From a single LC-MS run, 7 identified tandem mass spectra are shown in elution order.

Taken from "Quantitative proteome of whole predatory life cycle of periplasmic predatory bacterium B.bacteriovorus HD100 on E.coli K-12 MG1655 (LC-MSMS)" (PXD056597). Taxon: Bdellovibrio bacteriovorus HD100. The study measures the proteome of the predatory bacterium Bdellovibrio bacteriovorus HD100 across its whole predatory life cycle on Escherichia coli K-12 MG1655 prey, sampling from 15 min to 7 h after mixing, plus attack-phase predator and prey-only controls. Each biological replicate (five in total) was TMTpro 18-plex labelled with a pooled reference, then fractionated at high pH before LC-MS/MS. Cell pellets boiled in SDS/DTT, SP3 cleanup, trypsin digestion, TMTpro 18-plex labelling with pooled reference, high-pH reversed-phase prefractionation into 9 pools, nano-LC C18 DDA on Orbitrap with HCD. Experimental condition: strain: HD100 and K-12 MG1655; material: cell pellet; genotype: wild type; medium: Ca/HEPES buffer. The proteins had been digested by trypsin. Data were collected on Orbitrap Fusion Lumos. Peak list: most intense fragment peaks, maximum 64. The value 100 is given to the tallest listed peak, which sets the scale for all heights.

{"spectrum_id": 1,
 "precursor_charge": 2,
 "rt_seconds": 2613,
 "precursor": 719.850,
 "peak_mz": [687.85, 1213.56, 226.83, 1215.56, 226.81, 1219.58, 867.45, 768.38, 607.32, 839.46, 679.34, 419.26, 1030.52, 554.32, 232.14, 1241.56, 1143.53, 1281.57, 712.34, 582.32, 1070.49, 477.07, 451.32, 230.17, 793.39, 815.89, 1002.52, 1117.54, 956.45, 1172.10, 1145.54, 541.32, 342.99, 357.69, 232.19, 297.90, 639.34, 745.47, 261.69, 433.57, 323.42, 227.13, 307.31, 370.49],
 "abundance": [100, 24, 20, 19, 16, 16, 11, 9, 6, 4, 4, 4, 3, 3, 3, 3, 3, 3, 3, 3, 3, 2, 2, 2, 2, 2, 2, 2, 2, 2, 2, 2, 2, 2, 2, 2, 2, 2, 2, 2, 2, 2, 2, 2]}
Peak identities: 687.85 precursor-CH4SO++, 867.45 b5, 768.38 b4, 607.32 y5-CH4SO, 419.26 b1, 1030.52 b6, 554.32 a2, 582.32 b2, 793.39 y7-CH4SO, 1002.52 a6, 1117.54 b7, 956.45 y8-CH4SO, 639.34 b3
Assignment: [+304.2071]-NYGEVYSM[+15.9949]R
Confidence in the match: 0.90

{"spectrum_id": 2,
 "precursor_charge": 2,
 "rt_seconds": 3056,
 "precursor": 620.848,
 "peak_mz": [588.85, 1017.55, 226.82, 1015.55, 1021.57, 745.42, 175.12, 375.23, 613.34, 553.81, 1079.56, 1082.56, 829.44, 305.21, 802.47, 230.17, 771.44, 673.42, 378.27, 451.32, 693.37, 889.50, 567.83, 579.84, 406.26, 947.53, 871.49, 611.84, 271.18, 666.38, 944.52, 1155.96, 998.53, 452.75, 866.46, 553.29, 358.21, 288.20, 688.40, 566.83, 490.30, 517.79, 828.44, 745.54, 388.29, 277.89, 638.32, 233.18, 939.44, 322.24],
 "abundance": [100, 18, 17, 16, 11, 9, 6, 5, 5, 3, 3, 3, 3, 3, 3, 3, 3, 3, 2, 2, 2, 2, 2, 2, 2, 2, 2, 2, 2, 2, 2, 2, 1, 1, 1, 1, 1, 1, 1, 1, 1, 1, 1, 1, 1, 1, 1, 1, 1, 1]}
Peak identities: 588.85 precursor-CH4SO++, 175.12 y1, 375.23 y3, 305.21 whole tag, 802.47 b5-CH4SO, 771.44 y7-CH4SO, 673.42 b4-CH4SO, 378.27 a1, 889.50 b6-CH4SO, 406.26 b1, 611.84 precursor-H2O++, 271.18 y2-NH3, 666.38 b3, 866.46 b5, 553.29 b2, 358.21 y3-NH3, 288.20 y2, 688.40 y6
Assignment: [+304.2071]-TM[+15.9949]LAESLR
Confidence in the match: 0.90

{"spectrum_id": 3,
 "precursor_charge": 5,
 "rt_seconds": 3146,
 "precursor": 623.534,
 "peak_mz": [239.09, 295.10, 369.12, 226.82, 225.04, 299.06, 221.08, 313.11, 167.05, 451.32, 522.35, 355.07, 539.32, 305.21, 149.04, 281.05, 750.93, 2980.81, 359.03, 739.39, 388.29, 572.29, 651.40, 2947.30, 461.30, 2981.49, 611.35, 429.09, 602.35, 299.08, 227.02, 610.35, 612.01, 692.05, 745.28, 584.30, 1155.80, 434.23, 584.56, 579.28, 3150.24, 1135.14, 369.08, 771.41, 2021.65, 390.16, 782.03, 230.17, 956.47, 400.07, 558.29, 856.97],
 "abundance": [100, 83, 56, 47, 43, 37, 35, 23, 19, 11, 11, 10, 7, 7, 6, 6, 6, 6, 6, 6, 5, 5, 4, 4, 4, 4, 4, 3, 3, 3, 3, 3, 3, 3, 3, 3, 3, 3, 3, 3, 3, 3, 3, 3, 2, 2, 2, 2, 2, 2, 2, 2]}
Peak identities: 451.32 y1, 522.35 y2, 539.32 b2, 305.21 whole tag, 750.93 b8++, 739.39 b4, 651.40 y3, 610.35 b3, 612.01 b11+++
Assignment: [+304.2071]-SFAESEIK[+304.2071]PHVTHM[+15.9949]DEEAK[+304.2071]
Confidence in the match: 0.90

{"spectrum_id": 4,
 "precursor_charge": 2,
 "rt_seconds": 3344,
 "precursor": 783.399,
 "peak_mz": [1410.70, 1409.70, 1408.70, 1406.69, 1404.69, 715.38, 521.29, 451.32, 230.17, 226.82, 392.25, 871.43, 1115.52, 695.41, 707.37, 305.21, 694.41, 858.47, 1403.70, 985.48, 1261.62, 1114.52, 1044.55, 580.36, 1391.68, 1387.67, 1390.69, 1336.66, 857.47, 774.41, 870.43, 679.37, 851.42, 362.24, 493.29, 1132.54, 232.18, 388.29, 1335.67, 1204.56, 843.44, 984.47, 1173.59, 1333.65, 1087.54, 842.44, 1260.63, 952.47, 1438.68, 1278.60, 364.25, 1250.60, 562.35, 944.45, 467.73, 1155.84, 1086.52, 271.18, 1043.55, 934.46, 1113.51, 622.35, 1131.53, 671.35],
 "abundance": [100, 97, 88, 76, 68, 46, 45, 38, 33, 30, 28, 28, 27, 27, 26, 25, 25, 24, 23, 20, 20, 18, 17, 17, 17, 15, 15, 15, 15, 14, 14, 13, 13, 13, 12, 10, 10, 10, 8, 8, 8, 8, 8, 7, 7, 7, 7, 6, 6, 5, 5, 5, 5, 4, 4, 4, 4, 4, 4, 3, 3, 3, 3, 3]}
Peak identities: 715.38 y5, 305.21 whole tag, 1391.68 b9, 851.42 b5, 362.24 b1, 1204.56 y9, 952.47 b6, 1278.60 b8, 1250.60 a8, 944.45 y7, 271.18 y2-NH3, 934.46 b6-H2O, 622.35 b3
Assignment: [+304.2071]-GPYNDTYYIR
Confidence in the match: 0.90
Likely also present: [+304.2071]-SEWYNEK[+304.2071] [z=2] - 451.32 y1, 521.29 b2, 580.36 y2, 694.41 y3, 707.37 b3, 857.47 y4, 870.43 b4, 984.47 b5, 1043.55 y5, 1113.51 b6

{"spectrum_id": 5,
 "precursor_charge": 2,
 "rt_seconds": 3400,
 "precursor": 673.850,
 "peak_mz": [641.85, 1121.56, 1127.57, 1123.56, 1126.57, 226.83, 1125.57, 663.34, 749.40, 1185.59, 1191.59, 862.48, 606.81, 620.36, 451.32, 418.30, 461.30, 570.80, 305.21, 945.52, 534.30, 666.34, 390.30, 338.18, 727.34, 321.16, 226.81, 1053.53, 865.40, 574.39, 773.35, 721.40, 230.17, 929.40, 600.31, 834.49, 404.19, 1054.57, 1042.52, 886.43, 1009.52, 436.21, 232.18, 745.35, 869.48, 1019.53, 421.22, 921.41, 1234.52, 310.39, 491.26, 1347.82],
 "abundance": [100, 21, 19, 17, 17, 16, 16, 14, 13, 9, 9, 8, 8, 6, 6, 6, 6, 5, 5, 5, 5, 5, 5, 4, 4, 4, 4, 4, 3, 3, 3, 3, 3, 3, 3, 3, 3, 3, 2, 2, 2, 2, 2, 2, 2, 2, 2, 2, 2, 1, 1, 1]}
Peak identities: 641.85 precursor-CH4SO++, 663.34 y5-CH4SO, 749.40 b4, 862.48 b5, 620.36 b3, 418.30 b1, 305.21 whole tag, 945.52 b6-CH4SO, 534.30 y4-CH4SO, 390.30 a1, 338.18 y2, 727.34 y5, 321.16 y2-NH3, 865.40 y7-CH4SO, 721.40 a4, 929.40 y7, 834.49 a5, 1009.52 b6, 421.22 y3-CH4SO
Assignment: [+304.2071]-ISDELM[+15.9949]YR
Confidence in the match: 0.90

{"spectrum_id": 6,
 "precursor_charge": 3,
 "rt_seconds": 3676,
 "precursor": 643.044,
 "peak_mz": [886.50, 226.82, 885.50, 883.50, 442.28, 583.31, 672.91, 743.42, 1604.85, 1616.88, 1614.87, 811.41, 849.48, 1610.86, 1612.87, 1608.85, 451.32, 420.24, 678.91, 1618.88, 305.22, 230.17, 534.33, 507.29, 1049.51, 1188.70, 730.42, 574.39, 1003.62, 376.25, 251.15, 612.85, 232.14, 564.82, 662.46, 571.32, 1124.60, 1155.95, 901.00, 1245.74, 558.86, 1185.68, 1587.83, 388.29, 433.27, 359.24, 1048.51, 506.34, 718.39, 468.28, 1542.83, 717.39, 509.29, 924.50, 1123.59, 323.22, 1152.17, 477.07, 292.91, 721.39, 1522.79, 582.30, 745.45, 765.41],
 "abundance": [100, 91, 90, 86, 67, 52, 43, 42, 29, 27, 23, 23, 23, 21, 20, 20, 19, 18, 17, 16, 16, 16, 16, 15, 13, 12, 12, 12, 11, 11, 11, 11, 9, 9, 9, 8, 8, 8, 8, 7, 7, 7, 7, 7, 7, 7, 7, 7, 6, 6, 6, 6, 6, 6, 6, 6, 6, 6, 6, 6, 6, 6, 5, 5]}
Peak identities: 442.28 y4, 583.31 b2, 672.91 y9++, 743.42 b7++, 811.41 b4, 678.91 b6++, 305.22 whole tag, 730.42 y10++, 1003.62 y6, 232.14 y2, 571.32 y5, 1245.74 y8, 558.86 y7++, 468.28 b1, 924.50 b5
Assignment: [+304.2071]-YDVEIK[+304.2071]EPIGR
Confidence in the match: 0.99

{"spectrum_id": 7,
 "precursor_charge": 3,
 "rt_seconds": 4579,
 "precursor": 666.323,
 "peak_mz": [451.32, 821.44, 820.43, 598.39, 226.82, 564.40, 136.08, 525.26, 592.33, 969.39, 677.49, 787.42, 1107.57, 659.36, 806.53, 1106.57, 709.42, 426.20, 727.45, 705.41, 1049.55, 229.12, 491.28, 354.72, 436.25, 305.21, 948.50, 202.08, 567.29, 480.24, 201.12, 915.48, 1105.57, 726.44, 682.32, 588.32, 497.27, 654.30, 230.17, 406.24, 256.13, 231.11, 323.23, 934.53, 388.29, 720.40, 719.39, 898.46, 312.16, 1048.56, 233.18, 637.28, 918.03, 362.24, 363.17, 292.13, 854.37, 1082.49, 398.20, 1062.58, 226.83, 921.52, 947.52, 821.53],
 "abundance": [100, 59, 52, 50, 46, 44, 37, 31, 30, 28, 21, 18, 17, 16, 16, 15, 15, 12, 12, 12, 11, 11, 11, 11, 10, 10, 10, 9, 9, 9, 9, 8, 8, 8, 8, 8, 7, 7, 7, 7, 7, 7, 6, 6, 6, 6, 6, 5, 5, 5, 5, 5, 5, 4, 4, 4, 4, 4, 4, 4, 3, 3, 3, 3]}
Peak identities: 969.39 b6, 787.42 y6, 659.36 y5, 436.25 b1, 305.21 whole tag, 567.29 b2, 915.48 y7, 682.32 b3, 588.32 y4, 898.46 y7-NH3, 854.37 b5, 1082.49 b7
Assignment: [+304.2071]-MMDDGDLQQANWLR
Confidence in the match: 0.90